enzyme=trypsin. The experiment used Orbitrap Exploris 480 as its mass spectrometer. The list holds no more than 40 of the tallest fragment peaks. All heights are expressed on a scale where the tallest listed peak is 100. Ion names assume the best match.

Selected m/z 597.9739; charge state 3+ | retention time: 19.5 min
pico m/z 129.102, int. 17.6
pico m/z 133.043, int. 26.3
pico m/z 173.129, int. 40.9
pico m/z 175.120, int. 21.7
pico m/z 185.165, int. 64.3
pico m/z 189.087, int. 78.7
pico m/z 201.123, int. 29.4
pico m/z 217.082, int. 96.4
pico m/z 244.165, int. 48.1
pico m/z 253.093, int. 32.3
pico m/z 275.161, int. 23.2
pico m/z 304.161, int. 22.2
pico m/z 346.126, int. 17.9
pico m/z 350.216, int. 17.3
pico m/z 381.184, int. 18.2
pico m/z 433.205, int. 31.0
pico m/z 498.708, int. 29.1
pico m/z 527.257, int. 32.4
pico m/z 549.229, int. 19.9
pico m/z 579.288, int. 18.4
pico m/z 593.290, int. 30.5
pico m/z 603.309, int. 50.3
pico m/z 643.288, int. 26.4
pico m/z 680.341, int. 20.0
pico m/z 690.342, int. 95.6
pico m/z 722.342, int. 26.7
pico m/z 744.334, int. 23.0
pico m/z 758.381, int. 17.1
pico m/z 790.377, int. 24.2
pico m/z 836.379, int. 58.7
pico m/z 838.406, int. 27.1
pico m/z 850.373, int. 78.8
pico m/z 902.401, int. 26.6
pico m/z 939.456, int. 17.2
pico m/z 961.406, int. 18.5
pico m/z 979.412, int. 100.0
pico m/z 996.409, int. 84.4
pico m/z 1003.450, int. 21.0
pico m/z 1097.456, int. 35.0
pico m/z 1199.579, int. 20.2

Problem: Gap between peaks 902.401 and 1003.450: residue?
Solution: The interval measures 101.049 and matches threonine (T), residue mass 101.048.

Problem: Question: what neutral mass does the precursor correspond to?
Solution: Taking the proton mass 1.00728 off the m/z and then multiplying by 3 gives 1790.900 Da.

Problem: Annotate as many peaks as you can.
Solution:
175.120,y1 +R
643.288,y5
744.334,y6 +T
902.401,y8 +GT
1003.450,y9 +T
1199.579,y11 +PV
790.377,y14^2 +HDK
527.257,y14^3
350.216,b3 +IVH
579.288,y5-CH4SO
838.406,y8-CH4SO
939.456,y9-CH4SO
758.381,y14-CH4SO^2
690.342,b13-H2O^2
185.165,a2

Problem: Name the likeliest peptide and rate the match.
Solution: IVHDKPVTGTTTM[Oxidation]YGR
How sure: 99%
Likely also present: SEEC[Carbamidomethyl]SGLEER [z=2] - b2 217.082, y2 304.161, b3 346.126, y3 433.205, y5 603.309, y7 850.373, y8 979.412